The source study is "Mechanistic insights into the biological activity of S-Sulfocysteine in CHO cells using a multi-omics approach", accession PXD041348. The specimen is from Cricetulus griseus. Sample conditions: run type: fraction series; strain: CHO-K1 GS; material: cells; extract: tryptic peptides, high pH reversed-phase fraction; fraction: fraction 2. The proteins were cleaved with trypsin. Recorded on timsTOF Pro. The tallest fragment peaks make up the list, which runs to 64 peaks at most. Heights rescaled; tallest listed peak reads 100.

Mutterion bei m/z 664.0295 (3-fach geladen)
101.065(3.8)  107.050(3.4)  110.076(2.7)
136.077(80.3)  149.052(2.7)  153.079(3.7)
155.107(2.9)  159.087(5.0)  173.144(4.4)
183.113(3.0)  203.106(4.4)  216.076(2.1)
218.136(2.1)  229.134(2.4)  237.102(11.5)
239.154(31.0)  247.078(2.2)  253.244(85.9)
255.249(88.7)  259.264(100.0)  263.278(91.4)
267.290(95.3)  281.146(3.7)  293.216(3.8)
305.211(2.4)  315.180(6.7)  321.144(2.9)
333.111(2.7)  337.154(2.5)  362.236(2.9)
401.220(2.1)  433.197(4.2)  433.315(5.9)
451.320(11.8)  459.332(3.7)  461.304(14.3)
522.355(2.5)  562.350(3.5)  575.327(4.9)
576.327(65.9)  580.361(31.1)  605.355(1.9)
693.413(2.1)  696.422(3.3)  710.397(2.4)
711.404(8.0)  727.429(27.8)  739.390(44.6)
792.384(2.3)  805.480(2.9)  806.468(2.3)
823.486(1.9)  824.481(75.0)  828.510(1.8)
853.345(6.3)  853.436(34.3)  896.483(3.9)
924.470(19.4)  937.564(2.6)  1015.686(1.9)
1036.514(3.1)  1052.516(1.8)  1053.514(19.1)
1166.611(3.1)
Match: (+304.21)-GVDYNAEIPFEK(+304.21)
Assignment confidence: high, 99%
Calculated monoisotopic mass: 1989.0704 Da | Precursor mass error: -1.9 ppm | Precursor neutral mass: 1989.067 Da | Order taken from the database: none
Labelled peaks:
451.320  y1
580.361  y2
727.429  y3
824.481  y4
937.564  y5
362.236  b1
461.304  b2
576.327  b3
739.390  b4
853.436  b5
924.470  b6
1053.514  b7
1166.611  b8
562.350  y2-18
710.397  y3-17
806.468  y4-18
896.483  a6
136.077  imm(Y)
305.211  tag ion